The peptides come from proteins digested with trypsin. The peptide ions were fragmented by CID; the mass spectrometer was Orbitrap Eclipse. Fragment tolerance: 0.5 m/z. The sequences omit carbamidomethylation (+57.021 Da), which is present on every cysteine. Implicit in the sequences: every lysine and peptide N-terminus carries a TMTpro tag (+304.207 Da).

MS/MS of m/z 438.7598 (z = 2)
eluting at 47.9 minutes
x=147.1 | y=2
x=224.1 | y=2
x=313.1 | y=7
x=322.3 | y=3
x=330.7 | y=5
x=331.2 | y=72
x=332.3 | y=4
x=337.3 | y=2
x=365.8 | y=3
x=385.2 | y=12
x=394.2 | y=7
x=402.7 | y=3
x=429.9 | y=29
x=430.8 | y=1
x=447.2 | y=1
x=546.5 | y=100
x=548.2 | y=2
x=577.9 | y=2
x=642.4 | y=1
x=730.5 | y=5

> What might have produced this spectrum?
1. AAVPSGA - 98%

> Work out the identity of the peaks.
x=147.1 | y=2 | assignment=y2
x=224.1 | y=2 | assignment=none
x=313.1 | y=7 | assignment=y4-H2O
x=322.3 | y=3 | assignment=none
x=330.7 | y=5 | assignment=none
x=331.2 | y=72 | assignment=y4
x=332.3 | y=4 | assignment=none
x=337.3 | y=2 | assignment=none
x=365.8 | y=3 | assignment=none
x=385.2 | y=12 | assignment=none
x=394.2 | y=7 | assignment=none
x=402.7 | y=3 | assignment=none
x=429.9 | y=29 | assignment=precursor-H2O(2+)
x=430.8 | y=1 | assignment=none
x=447.2 | y=1 | assignment=none
x=546.5 | y=100 | assignment=b3
x=548.2 | y=2 | assignment=none
x=577.9 | y=2 | assignment=none
x=642.4 | y=1 | assignment=none
x=730.5 | y=5 | assignment=b5